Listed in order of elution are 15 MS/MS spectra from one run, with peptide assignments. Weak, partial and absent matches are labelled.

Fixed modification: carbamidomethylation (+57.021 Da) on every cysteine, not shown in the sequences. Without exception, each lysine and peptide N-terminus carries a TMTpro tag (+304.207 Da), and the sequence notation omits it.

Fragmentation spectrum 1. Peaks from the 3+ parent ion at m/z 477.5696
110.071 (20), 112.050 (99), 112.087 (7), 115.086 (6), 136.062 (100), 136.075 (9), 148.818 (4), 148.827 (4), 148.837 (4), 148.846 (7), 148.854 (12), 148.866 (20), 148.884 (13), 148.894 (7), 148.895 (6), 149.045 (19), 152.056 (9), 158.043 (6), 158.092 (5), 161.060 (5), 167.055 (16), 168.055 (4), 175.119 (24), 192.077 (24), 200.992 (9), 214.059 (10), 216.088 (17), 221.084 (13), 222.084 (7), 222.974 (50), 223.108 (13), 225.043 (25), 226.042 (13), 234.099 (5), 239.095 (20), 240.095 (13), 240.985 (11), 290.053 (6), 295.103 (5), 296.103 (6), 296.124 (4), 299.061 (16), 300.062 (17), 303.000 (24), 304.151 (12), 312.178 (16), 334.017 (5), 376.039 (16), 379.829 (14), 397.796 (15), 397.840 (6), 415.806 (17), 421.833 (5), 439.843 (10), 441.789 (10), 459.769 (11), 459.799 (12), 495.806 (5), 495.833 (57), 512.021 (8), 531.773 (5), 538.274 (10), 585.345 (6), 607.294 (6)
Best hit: no peptide assigned

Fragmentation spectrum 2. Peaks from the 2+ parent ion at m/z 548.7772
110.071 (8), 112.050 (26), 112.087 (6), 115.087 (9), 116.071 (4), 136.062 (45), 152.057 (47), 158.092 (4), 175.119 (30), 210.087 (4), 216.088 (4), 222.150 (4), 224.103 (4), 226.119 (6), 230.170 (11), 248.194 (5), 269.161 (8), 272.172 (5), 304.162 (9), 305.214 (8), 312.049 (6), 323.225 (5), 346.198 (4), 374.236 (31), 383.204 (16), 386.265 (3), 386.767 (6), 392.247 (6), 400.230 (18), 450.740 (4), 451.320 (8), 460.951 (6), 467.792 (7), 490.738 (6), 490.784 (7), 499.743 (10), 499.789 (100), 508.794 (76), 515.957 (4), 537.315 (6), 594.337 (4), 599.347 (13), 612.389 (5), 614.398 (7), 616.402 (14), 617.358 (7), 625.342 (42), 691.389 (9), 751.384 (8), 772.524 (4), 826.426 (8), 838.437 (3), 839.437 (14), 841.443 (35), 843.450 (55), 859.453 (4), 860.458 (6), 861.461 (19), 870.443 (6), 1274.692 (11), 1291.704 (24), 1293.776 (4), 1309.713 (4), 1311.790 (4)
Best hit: S(+79.97)PQAGPR
ID confidence: leaning, 75%
Runners-up: anything else (doubtful, 25%)
Peak assignments:
499.789 → precursor-H3PO4^2
625.342 → y6
175.119 → y1
400.230 → y4
383.204 → y4-NH3
599.347 → b3-H3PO4
305.214 → tag ion
112.087 → immonium R-NH3
226.119 → int AGP
272.172 → y2
158.092 → y1-NH3

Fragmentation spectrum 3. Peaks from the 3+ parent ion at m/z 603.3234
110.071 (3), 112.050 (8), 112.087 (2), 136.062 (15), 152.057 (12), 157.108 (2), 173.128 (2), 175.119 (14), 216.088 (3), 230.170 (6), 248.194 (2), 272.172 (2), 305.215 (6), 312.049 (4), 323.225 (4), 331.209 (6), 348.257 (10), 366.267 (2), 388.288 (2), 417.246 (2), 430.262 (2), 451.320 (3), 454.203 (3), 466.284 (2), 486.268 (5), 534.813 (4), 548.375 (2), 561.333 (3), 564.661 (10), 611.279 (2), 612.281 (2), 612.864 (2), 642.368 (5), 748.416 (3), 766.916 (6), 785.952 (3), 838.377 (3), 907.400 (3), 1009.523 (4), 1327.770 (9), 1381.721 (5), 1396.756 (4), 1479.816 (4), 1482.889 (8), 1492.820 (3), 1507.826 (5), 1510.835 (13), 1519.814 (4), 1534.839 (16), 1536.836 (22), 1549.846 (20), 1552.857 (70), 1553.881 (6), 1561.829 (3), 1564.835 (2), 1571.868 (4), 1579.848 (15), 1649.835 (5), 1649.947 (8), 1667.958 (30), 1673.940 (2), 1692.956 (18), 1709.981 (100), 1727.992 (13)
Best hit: SEKDRS(+79.97)LER
ID confidence: leaning, 75%
Runners-up: anything else (doubtful, 25%)
Peak assignments:
175.119 → y1
305.215 → tag ion
486.268 → y4-H3PO4
642.368 → y5-H3PO4
534.813 → b4^2
612.864 → b5^2
112.087 → immonium R-NH3
417.246 → y3
157.108 → y1-H2O

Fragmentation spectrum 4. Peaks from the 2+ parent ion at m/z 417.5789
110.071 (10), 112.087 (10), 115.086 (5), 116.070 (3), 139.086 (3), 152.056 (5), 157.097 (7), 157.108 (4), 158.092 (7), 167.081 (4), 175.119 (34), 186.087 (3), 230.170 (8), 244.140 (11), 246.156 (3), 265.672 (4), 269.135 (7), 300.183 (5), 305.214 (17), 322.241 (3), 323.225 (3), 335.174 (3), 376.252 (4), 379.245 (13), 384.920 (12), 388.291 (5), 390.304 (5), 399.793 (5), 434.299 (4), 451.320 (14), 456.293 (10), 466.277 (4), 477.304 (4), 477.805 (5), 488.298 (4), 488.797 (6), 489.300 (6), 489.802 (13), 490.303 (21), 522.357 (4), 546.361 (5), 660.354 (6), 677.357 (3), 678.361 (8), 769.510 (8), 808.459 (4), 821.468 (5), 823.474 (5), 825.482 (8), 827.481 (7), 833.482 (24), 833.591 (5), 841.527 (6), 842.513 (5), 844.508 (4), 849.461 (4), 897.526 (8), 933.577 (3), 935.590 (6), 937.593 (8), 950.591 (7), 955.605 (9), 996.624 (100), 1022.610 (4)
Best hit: unknown

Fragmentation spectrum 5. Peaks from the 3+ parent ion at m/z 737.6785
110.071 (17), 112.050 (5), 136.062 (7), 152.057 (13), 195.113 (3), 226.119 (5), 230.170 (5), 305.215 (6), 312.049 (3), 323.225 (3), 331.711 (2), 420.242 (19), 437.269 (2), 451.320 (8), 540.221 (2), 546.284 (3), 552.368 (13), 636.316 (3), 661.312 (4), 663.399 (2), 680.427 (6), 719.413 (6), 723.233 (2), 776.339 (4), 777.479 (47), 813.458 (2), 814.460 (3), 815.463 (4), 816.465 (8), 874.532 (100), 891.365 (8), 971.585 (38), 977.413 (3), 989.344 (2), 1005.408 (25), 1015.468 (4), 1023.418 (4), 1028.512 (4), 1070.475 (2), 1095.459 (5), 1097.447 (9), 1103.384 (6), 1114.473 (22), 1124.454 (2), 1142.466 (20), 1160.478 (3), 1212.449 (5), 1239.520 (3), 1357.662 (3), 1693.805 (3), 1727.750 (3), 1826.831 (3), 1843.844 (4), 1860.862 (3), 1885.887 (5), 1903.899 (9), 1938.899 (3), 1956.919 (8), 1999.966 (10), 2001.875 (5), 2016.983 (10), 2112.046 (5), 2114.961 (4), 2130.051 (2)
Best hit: unknown

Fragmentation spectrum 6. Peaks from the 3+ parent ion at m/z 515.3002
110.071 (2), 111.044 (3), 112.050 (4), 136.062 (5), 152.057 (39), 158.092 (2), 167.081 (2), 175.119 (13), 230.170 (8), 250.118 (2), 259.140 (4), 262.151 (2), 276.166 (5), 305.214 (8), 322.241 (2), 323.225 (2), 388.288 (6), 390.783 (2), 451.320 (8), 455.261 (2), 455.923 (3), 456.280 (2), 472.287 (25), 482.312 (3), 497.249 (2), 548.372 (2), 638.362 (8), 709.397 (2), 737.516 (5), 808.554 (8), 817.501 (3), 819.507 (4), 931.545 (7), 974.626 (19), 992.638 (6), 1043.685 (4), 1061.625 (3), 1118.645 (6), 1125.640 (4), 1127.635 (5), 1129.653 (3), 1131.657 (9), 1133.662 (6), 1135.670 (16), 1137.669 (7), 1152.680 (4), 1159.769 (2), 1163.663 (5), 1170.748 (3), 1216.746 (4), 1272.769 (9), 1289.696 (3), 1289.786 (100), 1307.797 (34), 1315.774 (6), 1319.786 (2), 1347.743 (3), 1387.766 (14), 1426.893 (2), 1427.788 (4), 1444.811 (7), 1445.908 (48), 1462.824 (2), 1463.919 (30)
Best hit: KAPS(+79.97)PVTR
ID confidence: fairly confident, 90%
Matched intensity: 19%
Peak assignments:
472.287 → y4
974.626 → b4-H3PO4
175.119 → y1
638.362 → y6-H3PO4
808.554 → b2
305.214 → tag ion
276.166 → y2
737.516 → b1
259.140 → y2-NH3
1170.748 → b6-H3PO4
158.092 → y1-NH3
455.261 → y4-NH3
709.397 → y7-H3PO4

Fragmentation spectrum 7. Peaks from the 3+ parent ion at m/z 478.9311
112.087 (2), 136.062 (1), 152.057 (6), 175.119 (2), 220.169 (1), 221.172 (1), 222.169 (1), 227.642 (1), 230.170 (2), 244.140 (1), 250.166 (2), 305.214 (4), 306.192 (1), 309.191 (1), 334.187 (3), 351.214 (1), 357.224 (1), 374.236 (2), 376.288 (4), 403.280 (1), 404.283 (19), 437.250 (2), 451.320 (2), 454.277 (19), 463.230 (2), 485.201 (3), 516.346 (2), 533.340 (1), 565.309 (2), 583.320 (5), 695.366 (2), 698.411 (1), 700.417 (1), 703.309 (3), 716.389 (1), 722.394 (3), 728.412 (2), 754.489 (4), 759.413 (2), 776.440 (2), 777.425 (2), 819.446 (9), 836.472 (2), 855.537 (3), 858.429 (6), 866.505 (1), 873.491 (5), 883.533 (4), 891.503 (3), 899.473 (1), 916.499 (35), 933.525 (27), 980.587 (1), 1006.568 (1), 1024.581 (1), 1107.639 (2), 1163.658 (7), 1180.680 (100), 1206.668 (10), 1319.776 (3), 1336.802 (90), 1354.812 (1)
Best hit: VPPREPLS(+79.97)R
ID confidence: confident, 99%
Matched intensity: 23%
Peak assignments:
933.525 → y8-H3PO4
404.283 → b1
454.277 → y4-H3PO4
583.320 → y5-H3PO4
305.214 → tag ion
754.489 → b4
883.533 → b5
376.288 → a1
855.537 → a5
175.119 → y1
836.472 → y7-H3PO4
112.087 → immonium R-NH3
244.140 → y2-H3PO4
351.214 → int PPR
227.642 → y4-H3PO4^2
980.587 → b6
866.505 → b5-NH3
357.224 → y3-H3PO4

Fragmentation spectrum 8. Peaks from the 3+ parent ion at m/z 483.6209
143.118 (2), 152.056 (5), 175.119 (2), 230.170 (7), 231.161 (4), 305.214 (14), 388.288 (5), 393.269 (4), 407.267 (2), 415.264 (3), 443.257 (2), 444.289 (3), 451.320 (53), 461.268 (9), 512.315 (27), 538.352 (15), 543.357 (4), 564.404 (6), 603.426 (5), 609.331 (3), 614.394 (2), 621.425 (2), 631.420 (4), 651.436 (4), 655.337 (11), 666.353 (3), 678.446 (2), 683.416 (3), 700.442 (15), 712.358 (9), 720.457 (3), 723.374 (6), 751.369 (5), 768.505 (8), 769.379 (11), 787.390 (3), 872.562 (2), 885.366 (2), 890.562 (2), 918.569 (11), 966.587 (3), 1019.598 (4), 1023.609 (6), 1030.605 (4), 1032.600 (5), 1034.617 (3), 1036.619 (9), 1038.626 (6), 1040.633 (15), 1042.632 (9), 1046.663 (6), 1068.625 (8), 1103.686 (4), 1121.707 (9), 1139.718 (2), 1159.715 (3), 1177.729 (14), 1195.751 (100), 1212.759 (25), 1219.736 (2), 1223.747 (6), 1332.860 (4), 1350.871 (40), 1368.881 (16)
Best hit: RVAS(+79.97)LSK
ID confidence: fairly confident, 85%
Runners-up: anything else (doubtful, 15%)
Matched intensity: 22%
Peak assignments:
451.320 → y1
700.442 → b4-H3PO4
538.352 → y2
305.214 → tag ion
603.426 → a3
631.420 → b3
651.436 → y3
231.161 → b1^2
543.357 → b2-NH3
720.457 → y4-H3PO4
890.562 → y6-H3PO4
407.267 → b5-H3PO4^2
614.394 → b3-NH3

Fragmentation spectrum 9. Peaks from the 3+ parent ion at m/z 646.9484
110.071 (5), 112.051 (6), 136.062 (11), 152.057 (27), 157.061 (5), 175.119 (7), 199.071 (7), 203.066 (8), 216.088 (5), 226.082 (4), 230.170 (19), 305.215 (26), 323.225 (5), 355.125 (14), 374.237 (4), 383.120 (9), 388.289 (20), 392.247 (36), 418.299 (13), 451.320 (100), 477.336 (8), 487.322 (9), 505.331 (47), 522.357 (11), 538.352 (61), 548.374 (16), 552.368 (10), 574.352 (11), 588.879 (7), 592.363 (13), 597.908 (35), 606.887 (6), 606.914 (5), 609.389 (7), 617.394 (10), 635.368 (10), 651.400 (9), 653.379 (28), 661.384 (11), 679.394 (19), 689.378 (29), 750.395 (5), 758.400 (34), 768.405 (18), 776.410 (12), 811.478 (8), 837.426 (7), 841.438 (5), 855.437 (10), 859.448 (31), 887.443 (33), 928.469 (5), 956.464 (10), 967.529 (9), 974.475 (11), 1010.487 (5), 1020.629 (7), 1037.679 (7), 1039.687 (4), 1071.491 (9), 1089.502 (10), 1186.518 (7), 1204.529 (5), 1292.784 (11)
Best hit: no reliable match

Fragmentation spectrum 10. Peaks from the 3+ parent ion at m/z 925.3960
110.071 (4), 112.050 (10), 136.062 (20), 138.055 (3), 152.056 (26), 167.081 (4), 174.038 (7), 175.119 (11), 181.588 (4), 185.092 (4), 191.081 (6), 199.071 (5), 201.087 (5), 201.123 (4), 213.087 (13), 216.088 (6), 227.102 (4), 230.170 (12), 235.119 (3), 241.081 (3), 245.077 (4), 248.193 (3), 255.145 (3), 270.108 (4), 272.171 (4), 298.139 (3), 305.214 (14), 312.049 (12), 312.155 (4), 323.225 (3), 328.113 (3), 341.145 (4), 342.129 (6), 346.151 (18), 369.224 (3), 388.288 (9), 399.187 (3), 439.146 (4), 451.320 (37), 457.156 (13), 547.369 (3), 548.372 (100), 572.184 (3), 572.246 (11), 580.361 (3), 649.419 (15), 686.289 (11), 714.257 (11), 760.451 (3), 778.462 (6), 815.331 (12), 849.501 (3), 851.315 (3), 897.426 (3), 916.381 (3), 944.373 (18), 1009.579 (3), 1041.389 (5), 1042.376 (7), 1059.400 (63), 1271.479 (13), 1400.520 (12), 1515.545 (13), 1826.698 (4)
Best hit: unassigned

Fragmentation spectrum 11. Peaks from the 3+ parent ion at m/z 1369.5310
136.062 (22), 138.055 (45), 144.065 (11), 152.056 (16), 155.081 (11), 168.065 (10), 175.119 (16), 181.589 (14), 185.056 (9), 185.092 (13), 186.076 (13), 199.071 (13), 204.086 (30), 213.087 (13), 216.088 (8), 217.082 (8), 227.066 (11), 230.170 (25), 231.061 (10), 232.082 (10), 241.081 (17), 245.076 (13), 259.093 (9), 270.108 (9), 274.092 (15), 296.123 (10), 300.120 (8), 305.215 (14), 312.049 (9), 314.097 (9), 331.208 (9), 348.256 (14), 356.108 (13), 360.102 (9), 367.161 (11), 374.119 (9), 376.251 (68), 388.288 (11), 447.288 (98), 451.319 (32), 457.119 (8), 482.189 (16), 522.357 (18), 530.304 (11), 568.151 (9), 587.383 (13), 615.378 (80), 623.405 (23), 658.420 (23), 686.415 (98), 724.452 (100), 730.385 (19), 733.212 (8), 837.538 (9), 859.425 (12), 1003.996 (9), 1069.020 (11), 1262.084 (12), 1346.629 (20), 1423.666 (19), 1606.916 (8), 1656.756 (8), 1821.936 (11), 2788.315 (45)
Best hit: no peptide assigned

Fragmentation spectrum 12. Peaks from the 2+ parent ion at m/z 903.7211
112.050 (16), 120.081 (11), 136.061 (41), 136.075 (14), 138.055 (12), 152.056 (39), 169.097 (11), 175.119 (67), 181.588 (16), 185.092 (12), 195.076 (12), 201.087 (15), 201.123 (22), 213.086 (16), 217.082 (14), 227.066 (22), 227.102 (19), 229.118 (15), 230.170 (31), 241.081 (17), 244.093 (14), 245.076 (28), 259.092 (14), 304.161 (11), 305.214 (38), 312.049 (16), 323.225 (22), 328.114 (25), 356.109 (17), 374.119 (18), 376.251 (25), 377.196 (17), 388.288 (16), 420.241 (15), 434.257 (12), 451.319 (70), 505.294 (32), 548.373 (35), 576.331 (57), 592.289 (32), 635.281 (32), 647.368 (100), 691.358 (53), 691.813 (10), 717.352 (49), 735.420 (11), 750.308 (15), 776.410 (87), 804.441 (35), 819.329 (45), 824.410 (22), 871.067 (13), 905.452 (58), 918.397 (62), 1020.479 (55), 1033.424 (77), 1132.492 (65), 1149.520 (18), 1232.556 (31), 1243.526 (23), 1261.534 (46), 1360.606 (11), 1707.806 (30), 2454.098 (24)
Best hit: no reliable match

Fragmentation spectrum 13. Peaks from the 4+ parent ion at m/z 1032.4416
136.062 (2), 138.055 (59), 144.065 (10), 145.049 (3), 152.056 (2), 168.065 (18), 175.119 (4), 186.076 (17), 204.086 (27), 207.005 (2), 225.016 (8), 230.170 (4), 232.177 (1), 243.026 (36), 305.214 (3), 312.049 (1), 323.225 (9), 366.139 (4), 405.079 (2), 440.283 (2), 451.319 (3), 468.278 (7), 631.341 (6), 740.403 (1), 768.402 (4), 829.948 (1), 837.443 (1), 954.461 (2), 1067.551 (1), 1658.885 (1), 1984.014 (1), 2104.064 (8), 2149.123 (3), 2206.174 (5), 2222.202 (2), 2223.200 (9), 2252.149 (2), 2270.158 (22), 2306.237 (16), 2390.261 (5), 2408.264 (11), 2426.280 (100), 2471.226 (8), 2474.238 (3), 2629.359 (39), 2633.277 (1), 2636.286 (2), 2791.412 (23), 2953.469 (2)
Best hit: none found

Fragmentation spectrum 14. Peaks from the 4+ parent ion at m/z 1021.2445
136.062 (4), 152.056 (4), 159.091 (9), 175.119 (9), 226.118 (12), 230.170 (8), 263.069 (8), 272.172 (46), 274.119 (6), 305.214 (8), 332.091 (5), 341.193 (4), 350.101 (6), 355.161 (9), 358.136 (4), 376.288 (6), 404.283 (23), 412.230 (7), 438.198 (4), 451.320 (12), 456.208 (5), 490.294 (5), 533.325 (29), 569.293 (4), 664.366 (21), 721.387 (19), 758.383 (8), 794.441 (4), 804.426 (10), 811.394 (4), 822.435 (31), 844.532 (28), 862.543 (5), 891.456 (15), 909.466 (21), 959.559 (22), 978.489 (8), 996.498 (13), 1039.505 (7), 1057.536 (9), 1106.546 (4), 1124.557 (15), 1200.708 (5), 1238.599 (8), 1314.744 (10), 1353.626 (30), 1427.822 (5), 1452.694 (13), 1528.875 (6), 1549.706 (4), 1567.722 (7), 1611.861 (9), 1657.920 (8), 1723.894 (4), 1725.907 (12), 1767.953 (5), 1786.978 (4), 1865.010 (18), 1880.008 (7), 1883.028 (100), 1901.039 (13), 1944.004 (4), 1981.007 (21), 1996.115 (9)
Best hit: no peptide assigned

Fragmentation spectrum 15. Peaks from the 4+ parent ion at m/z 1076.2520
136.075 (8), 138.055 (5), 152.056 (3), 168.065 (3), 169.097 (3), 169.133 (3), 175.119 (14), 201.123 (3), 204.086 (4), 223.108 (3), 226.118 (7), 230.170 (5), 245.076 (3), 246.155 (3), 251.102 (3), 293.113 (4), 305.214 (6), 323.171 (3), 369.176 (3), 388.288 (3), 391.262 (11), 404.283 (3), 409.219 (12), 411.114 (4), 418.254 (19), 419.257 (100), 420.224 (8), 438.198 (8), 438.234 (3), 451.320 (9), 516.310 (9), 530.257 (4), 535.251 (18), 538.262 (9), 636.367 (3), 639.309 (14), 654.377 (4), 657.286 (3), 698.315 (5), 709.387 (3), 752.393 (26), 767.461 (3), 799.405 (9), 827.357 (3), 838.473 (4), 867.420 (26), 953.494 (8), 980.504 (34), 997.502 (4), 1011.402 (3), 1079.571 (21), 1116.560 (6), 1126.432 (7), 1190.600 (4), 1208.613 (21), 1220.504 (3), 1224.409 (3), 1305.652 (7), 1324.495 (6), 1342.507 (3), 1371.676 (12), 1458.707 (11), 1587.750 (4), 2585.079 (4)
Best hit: unassigned

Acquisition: Sample from Mus musculus. Conditions of this sample: material: chondrocytes; extract: phosphopeptide enriched (Fe-NTA); fraction: 06. The proteins were cleaved with trypsin. Mass spectrometer used: Orbitrap Fusion Lumos.